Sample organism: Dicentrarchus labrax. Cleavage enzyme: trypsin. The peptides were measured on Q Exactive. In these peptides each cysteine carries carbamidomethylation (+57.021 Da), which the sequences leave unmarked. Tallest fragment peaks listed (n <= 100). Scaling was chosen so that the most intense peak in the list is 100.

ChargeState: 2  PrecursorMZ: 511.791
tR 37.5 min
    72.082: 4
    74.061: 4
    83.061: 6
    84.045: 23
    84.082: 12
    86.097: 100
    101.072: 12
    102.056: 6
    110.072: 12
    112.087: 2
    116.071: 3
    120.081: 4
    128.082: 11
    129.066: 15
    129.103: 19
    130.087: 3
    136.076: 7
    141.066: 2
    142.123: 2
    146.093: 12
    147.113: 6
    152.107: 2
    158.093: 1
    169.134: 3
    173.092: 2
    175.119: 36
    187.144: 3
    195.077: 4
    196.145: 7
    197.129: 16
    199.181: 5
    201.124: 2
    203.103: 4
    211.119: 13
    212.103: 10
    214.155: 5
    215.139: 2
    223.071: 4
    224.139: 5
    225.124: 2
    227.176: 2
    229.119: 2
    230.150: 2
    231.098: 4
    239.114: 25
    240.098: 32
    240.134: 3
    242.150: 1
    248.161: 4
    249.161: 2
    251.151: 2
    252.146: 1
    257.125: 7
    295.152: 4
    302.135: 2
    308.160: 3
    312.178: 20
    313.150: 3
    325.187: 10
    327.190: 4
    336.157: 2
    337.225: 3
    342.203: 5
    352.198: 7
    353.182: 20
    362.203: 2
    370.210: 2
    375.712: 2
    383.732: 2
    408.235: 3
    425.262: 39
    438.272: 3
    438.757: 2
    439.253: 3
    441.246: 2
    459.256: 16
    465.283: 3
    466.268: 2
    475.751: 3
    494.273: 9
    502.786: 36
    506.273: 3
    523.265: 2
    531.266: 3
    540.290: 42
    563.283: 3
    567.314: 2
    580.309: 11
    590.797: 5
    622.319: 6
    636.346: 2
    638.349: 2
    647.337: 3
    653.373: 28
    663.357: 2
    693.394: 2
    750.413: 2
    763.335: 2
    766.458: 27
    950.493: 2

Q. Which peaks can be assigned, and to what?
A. 175.119 y1 +R, 312.178 y2 +H, 425.262 y3 +I, 540.290 y4 +D, 653.373 y5 +L, 327.190 y5++, 766.458 y6 +L, 383.732 y6++, 257.125 b2 +QQ, 370.210 b3 +L, 158.093 y1-NH3, 295.152 y2-NH3, 408.235 y3-NH3, 523.265 y4-NH3, 636.346 y5-NH3, 438.757 y7-H2O++, 439.253 y7-NH3++, 239.114 b2-H2O, 240.098 b2-NH3, 352.198 b3-H2O, 353.182 b3-NH3, 465.283 b4-H2O, 466.268 b4-NH3, 580.309 b5-H2O, 693.394 b6-H2O, 101.072 a1, 502.786 prec-H2O++, 199.181 internal-LL-CO, 201.124 internal-LD-CO, 214.155 internal-QL-CO, 227.176 internal-LL, 229.119 internal-LD, 242.150 internal-QL, 251.151 internal-IH, 342.203 internal-LLD, 84.045 immonium Q-NH3, 86.097 immonium L/I, 110.072 immonium H, 112.087 immonium R-NH3

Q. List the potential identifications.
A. QQLLDIHR, probability 99%